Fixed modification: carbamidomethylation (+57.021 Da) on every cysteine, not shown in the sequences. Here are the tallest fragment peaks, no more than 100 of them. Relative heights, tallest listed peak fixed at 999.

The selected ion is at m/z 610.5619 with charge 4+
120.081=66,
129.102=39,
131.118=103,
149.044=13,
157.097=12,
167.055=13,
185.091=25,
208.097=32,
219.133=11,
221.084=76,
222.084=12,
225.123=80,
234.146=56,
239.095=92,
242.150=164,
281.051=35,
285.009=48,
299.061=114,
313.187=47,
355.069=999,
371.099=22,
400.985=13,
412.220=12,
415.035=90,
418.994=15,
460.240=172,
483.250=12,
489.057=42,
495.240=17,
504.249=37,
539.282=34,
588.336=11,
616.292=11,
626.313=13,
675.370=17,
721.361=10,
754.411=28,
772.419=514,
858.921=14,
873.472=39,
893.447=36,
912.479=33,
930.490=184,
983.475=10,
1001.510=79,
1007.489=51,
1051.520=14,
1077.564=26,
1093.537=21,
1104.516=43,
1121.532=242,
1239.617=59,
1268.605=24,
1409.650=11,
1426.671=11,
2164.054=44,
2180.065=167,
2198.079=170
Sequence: IQPSLNAHTATNNFGTPSKPESK [fairly high]
Mods: none; Molecular formula: C105H167N31O36; Error: -0.2 ppm; Intensity explained: 45%; Bonds covered: 10 of 22; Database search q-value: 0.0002; Protein: Nuclear pore complex protein Nup50-like (LOC113507998, A0A7E5X0P3); Protein's organism: Trichoplusia ni; Stretches of unproven order: I1-Q2, P3-S4, L5-N13, P20-E21, S22-K23
Peaks accounted for:
m/z 120.08: F immonium
m/z 129.10: y1-18
m/z 157.10: internal-PS-28
m/z 185.09: internal-PS
m/z 225.12: b2-17
m/z 234.15: y2
m/z 242.15: b2
m/z 313.19: internal-PSK
m/z 412.22: internal-PSLN
m/z 460.24: y4
m/z 539.28: y10^2
m/z 588.34: y5
m/z 626.31: internal-PSKPES
m/z 675.37: y6
m/z 754.41: y7-18
m/z 772.42: y7
m/z 873.47: y8
m/z 912.48: y9-18
m/z 930.49: y9
m/z 1007.49: y19^2
m/z 1077.56: y10
m/z 2180.07: y21-18
m/z 2198.08: y21

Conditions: Species in the dataset: Spodoptera frugiperda and Trichoplusia ni. Sample conditions: strain: High Five; material: cells; extract: tryptic peptides, high pH reversed-phase prefractionated; method: MaxQuant Andromeda peak list, HCD FTMS. Digestion protease: trypsin. Fragment m/z values are singly charged equivalents where a charge could be assigned, and as recorded otherwise.